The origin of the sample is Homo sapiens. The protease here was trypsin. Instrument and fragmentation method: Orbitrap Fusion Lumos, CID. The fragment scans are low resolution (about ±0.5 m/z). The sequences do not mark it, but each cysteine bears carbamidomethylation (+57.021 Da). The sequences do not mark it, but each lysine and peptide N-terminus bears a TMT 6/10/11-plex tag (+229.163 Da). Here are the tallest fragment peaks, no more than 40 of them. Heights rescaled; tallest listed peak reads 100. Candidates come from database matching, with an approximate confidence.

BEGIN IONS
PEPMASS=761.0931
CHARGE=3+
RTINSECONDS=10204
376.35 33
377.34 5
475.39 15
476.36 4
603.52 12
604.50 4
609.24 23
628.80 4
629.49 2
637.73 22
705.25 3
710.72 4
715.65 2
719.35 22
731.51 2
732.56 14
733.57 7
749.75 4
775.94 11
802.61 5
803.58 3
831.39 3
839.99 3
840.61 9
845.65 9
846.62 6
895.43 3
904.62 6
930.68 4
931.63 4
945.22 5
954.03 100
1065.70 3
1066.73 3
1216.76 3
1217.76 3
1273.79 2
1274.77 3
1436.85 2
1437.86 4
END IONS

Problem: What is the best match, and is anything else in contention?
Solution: MLNTLQTNAGYLEQVK
Match confidence: secure, 99%
Also possible: none in contention

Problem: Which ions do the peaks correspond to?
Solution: 376.35 y_1, 377.34 y_1 13C, 475.39 y_2, 476.36 y_2 13C, 603.52 y_3, 604.50 y_3 13C, 609.24 b_9^2, 637.73 b_10^2, 719.35 b_11^2, 731.51 y_11-H2O^2, 732.56 y_4, 733.57 y_4 13C, 802.61 b_5, 803.58 b_5 13C, 839.99 b_13^2, 845.65 y_5, 846.62 y_5 13C, 930.68 b_6, 1065.70 y_7, 1216.76 b_9, 1273.79 b_10, 1436.85 b_11

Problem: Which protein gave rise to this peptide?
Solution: Folylpolyglutamate synthase, mitochondrial (FPGS, Q05932), residues 51 to 66.